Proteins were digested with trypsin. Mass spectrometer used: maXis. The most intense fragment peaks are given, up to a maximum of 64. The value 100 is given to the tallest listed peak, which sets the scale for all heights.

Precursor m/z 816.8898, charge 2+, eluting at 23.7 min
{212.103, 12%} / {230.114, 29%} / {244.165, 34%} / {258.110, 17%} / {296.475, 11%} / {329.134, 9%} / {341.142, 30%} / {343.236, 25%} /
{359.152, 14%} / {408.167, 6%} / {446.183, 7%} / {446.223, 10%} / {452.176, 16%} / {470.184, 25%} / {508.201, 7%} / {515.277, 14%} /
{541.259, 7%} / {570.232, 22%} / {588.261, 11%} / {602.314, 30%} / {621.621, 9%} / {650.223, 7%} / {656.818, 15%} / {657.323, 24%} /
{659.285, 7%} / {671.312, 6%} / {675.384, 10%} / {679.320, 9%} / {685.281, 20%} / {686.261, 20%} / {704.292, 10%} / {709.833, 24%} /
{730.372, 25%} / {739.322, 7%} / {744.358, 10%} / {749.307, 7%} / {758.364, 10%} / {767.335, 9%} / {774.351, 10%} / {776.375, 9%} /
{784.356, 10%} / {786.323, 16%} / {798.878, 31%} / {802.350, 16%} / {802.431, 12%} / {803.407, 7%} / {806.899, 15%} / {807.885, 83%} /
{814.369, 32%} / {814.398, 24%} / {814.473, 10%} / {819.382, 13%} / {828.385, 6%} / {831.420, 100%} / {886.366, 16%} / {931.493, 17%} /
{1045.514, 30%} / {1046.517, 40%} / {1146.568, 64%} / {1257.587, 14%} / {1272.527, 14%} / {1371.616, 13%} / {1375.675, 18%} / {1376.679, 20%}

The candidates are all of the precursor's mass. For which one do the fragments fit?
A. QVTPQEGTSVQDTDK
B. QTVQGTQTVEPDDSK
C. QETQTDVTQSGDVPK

C.

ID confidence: 0.99
Peak annotations:
244.165 → y2
343.236 → y3
515.277 → y5
602.314 → y6
730.372 → y7
831.420 → y8
1045.514 → y10
1146.568 → y11
1375.675 → y13
258.110 → b2
359.152 → b3
588.261 → b5
802.350 → b7
814.398 → y8-NH3
1257.587 → y12-NH3
744.358 → y14-NH3(2+)
341.142 → b3-H2O
470.184 → b4-NH3
685.281 → b6-H2O
686.261 → b6-NH3
784.356 → b7-H2O
886.366 → b8-NH3
1272.527 → b12-H2O
1371.616 → b13-H2O
230.114 → a2
807.885 → parent-H2O(2+)
1376.679 → y13 iso1